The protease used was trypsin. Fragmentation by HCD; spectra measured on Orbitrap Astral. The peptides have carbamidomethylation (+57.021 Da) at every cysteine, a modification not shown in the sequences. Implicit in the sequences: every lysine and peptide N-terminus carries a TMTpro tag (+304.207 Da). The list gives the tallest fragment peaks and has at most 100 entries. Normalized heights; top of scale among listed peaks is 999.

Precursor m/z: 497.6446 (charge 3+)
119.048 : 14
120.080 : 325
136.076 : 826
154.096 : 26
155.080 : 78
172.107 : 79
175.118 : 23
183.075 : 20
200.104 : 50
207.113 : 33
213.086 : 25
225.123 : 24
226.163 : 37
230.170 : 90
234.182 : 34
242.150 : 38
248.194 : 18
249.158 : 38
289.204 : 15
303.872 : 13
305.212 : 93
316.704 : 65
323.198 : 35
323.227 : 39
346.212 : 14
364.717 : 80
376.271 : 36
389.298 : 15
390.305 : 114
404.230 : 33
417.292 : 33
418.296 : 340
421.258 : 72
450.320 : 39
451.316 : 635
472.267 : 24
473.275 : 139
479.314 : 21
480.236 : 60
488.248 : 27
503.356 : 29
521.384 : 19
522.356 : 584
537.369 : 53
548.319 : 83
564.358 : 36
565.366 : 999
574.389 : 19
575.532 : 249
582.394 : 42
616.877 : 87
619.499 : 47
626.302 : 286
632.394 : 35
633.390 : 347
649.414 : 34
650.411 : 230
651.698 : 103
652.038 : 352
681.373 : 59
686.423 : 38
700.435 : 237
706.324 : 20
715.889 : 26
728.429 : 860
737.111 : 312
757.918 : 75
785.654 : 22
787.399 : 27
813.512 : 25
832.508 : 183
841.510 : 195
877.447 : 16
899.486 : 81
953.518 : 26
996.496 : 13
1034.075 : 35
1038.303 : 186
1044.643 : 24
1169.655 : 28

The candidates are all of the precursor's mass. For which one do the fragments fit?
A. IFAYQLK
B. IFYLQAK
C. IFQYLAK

B, which is IFYLQAK. Ion matches (b and y): 4 for A, 8 for B and 5 for C.

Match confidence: confident
Fragment annotation: 120.080 = immonium F, 136.076 = immonium Y, 172.107 = internal-QA-CO, 200.104 = internal-QA, 226.163 = y1^2, 242.150 = internal-LQ, 305.212 = intact tag, 390.305 = a1, 418.296 = b1, 451.316 = y1, 522.356 = y2, 537.369 = a2, 565.366 = b2, 633.390 = y3-NH3, 650.411 = y3, 700.435 = a3, 728.429 = b3, 813.512 = a4, 841.510 = b4